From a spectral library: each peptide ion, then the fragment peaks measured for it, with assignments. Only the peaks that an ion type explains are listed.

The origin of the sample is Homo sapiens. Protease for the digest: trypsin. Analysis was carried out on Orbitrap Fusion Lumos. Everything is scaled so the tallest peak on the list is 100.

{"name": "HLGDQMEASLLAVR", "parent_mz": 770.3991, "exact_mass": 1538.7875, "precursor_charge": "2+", "x": [1289.647, 251.150, 223.155, 1402.729, 1117.598, 989.539, 858.507, 175.119, 423.197, 1232.626, 761.880, 227.176, 729.465, 761.399, 290.161, 171.113], "height": [100, 56, 53, 28, 22, 20, 17, 15, 12, 12, 11, 10, 10, 8, 7, 6], "label": ["y_12", "b_2", "a_2", "y_13", "y_10", "y_9", "y_8", "y_1", "b_4", "y_11", "parent-NH3^2+", "internal-LL", "y_7", "parent-H2O^2+", "b_3-H2O", "internal-LG"]}
Reliability: 99%

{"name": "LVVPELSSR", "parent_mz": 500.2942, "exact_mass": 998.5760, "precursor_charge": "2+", "x": [688.361, 213.160, 185.165, 344.685, 787.430, 175.119, 462.267, 591.310, 199.107, 201.124, 227.103, 197.128, 671.337, 394.222, 312.229, 886.500, 173.128, 112.087, 158.092, 349.184, 670.354, 102.055, 340.186, 335.680, 169.133], "height": [100, 58, 46, 39, 28, 12, 12, 9, 7, 6, 6, 3, 3, 3, 3, 3, 3, 3, 3, 3, 2, 2, 2, 2, 1], "label": ["y_6", "b_2", "a_2", "y_6^2+", "y_7", "y_1", "y_4", "y_5", "internal-PE-CO", "internal-LS", "internal-PE", "internal-VP", "y_6-NH3", "y_7^2+", "b_3", "y_8", "internal-LS-CO", "imm R-NH3", "y_1-NH3", "y_3", "y_6-H2O", "imm E", "internal-PEL", "y_6-H2O^2+", "internal-VP-CO"]}
Reliability: 99%

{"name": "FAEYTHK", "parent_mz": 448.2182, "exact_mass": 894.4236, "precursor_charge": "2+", "x": [120.080, 110.071, 677.326, 129.102, 191.117, 748.362, 219.113, 147.112, 266.161, 284.172, 136.075, 385.214, 548.281, 130.086, 102.055], "height": [100, 52, 34, 33, 31, 29, 19, 17, 17, 17, 11, 11, 11, 10, 6], "label": ["imm F", "imm H", "y_5", "y_1-H2O", "a_2", "y_6", "b_2", "y_1", "y_2-H2O", "y_2", "imm Y", "y_3", "y_4", "y_1-NH3", "imm E"]}
Reliability: 99%

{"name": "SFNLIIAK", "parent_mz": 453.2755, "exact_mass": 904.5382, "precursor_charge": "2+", "x": [207.113, 671.445, 341.219, 227.175, 331.234, 218.150, 120.081, 228.134, 444.319, 235.108, 557.403, 200.139, 199.180, 147.113, 654.419, 340.260, 129.102, 349.151, 262.119, 130.086, 313.224, 462.235, 818.513, 375.203, 298.212], "height": [100, 34, 22, 22, 19, 15, 15, 11, 11, 9, 9, 9, 8, 8, 6, 5, 5, 5, 3, 3, 3, 2, 2, 2, 1], "label": ["a_2", "y_6", "internal-NLI", "internal-LI", "y_3", "y_2", "imm F", "internal-NL", "y_4", "b_2", "y_5", "y_2-H2O", "internal-LI-CO", "y_1", "y_6-NH3", "internal-LII", "y_1-H2O", "b_3", "internal-FN", "y_1-NH3", "y_3-H2O", "b_4", "y_7", "internal-FNL", "internal-IIA"]}
Reliability: 99%